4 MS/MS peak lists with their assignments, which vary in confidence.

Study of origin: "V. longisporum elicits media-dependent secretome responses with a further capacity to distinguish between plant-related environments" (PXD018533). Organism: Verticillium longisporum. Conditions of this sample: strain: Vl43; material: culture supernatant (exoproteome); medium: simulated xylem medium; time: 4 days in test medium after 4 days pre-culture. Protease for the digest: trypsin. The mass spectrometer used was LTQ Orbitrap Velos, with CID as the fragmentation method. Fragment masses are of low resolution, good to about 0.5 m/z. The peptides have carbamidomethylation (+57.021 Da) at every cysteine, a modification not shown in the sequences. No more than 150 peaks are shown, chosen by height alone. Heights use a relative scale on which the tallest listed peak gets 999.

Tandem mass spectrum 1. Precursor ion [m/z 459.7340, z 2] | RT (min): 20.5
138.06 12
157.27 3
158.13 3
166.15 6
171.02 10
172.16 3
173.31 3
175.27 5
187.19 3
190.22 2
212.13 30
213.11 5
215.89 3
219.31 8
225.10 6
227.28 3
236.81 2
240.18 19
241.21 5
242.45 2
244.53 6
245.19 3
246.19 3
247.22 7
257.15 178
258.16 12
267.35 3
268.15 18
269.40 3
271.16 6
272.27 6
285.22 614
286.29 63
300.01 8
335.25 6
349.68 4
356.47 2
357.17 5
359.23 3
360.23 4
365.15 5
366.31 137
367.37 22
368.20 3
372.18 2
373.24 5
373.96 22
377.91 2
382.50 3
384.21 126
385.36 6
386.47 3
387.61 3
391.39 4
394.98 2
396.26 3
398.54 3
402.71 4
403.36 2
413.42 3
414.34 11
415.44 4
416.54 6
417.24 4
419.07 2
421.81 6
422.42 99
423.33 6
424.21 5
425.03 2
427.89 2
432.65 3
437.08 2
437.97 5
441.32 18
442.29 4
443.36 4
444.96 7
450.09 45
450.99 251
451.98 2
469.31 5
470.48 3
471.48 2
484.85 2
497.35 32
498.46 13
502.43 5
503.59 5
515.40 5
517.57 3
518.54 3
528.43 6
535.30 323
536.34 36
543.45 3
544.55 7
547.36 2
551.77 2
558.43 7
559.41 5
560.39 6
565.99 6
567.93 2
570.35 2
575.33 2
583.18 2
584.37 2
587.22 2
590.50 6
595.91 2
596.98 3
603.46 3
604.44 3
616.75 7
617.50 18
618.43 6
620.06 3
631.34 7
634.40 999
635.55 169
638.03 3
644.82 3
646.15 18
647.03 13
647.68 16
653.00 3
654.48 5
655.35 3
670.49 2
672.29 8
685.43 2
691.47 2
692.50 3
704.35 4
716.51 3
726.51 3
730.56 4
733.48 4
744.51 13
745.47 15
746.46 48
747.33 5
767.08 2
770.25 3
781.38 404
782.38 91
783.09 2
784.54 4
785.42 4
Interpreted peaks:
422.42: y3
535.30: y4
634.40: y5
781.38: y6
285.22: b2
384.21: b3
497.35: b4
366.31: b3-H2O
257.15: a2
450.99: precursor-H2O++
367.37: b3-H2O 13C
385.36: b3 13C
423.33: y3 13C
498.46: b4 13C
536.34: y4 13C
635.55: y5 13C
782.38: y6 13C
Top candidate: HFVISCR
P(correct): 0.99
Close rivals: none in contention
PTMs: only the fixed ones
Calculated mass: 917.4542 Da
Observed mass: 917.453 Da

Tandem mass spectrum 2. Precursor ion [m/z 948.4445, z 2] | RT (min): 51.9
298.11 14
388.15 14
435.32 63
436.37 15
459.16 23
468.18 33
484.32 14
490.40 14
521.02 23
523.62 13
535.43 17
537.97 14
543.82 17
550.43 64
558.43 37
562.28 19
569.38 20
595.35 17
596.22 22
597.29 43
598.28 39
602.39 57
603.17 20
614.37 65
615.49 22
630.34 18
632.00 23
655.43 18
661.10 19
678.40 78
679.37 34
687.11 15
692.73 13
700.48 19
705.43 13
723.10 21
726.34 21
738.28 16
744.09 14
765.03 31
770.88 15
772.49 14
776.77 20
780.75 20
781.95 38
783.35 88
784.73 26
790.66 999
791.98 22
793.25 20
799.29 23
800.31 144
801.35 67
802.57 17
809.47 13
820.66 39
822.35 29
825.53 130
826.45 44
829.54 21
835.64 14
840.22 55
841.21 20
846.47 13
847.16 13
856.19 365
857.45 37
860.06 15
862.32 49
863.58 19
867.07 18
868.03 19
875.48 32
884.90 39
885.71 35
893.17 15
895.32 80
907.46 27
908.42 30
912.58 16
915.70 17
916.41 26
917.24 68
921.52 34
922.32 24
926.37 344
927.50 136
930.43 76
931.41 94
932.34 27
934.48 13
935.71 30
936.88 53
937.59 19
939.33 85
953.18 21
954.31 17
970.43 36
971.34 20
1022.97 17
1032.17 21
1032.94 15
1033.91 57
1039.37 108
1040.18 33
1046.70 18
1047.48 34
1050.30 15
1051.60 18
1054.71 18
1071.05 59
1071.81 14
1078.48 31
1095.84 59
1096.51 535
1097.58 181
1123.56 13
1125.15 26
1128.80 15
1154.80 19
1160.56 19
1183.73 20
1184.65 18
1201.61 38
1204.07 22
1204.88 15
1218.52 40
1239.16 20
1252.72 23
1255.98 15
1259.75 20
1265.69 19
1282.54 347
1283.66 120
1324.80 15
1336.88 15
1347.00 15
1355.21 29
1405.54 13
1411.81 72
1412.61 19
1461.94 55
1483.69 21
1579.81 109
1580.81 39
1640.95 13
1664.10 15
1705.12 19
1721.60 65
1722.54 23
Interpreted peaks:
435.32: y3
550.43: y4
678.40: y5
825.53: y6
926.37: y7
1039.37: y8
1096.51: y9
1282.54: y10
1411.81: y11
1579.81: y13
790.66: y13++
856.19: y14++
614.37: b6
800.31: b7
857.45: b8
970.43: b9
1218.52: b11
908.42: y7-H2O
1078.48: y9-H2O
468.18: b5-NH3
596.22: b6-H2O
597.29: b6-NH3
783.35: b7-NH3
1201.61: b11-NH3
939.33: precursor-H2O++
436.37: y3 13C
615.49: b6 13C
679.37: y5 13C
801.35: b7 13C
826.45: y6 13C
927.50: y7 13C
971.34: b9 13C
1040.18: y8 13C
1097.58: y9 13C
1283.66: y10 13C
Top candidate: ANMPAEWGITM(+15.99)QDFLR
P(correct): 0.99
Close rivals: none in contention
PTMs: oxidation on M11
Calculated mass: 1894.8706 Da
Observed mass: 1894.874 Da

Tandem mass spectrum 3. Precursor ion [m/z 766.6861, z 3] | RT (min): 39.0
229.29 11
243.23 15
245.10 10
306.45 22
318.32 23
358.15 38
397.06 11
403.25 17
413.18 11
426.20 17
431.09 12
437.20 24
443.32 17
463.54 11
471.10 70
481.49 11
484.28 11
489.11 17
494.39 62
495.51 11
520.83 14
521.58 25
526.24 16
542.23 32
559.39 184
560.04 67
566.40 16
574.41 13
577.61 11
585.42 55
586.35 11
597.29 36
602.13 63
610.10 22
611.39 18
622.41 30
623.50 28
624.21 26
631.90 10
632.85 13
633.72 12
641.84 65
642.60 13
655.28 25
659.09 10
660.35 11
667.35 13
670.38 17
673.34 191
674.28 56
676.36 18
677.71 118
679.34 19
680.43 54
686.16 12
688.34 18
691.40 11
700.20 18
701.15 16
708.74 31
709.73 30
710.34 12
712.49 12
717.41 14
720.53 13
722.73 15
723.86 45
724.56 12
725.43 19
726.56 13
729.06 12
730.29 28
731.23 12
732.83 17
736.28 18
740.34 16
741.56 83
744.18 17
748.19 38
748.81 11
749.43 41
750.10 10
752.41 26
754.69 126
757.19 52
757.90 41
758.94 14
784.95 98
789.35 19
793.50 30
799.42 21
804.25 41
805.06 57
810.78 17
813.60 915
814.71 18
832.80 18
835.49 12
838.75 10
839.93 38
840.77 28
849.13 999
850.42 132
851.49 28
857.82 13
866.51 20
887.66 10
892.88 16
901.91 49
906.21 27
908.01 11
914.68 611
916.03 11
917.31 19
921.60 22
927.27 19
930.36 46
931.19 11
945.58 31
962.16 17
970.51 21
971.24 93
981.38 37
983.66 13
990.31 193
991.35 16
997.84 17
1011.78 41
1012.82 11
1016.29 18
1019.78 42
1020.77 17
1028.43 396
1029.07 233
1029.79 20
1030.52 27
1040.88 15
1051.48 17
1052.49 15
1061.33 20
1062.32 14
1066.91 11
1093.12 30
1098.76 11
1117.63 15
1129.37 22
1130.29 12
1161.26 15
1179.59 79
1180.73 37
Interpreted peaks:
741.56: y14++
784.95: y15++
813.60: y16++
849.13: y17++
914.68: y18++
971.24: y19++
1028.43: y20++
1093.12: y21++
358.15: b3
471.10: b4
602.13: b5
673.34: b6
730.29: b7
1129.37: b11
655.28: b6-H2O
677.71: y13++ or b13-H2O++
674.28: b6 13C
731.23: b7 13C
1130.29: b11 13C
Top candidate: IEDLMAGSQALQDQ(+0.98)ADAHGGNR
P(correct): 0.55
Close rivals: IEDLMAGSQALQ(+0.98)DQADAHGGNR - 0.35
Observed mass: 2297.036 Da

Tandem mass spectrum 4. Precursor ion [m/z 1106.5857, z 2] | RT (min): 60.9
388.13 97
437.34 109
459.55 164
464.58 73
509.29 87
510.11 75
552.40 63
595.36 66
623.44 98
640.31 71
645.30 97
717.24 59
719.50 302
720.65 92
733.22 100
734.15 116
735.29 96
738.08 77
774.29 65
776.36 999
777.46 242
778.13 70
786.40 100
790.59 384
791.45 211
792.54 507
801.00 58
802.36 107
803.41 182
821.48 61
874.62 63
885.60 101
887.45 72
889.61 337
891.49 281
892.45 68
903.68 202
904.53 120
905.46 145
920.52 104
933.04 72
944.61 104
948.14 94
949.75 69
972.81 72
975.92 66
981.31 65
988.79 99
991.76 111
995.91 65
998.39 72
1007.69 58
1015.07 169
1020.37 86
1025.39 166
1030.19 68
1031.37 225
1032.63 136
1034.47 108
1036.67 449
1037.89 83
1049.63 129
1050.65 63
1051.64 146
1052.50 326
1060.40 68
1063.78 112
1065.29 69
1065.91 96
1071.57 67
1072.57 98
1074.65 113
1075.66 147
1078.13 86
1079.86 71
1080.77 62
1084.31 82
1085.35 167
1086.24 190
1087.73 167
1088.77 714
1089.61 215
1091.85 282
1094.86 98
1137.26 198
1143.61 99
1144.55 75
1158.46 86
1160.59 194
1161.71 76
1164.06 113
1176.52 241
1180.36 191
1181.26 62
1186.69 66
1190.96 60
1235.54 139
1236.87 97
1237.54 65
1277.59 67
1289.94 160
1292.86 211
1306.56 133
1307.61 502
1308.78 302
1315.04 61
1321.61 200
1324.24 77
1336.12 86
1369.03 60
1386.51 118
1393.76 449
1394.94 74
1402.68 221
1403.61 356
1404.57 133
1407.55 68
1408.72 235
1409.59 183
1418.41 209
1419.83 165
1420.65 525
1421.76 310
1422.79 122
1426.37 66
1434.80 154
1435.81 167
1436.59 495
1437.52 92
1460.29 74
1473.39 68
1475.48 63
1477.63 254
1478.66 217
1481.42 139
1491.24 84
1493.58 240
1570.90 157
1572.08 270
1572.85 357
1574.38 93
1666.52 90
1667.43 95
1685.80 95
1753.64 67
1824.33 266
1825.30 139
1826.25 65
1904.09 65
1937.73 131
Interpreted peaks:
388.13: y3
792.54: y7
905.46: y8
1052.50: y9
1572.85: y14
1685.80: y15
640.31: b6
803.41: b7
1032.63: b10
1160.59: b11
1307.61: b12
1420.65: b13
1477.63: b14
1753.64: b16
717.24: y6-H2O
774.29: y7-H2O
1034.47: y9-H2O
509.29: b5-H2O
623.44: b6-NH3
786.40: b7-NH3
1143.61: b11-NH3
1402.68: b13-H2O
1403.61: b13-NH3
1144.55: b11-NH3 13C
1161.71: b11 13C
1404.57: b13-NH3 13C
1421.76: b13 13C
1478.66: b14 13C
Top candidate: LANDLLYTGAQFLGP(+15.99)YALQK
P(correct): 0.70
Close rivals: anything else - 0.30
Observed mass: 2211.157 Da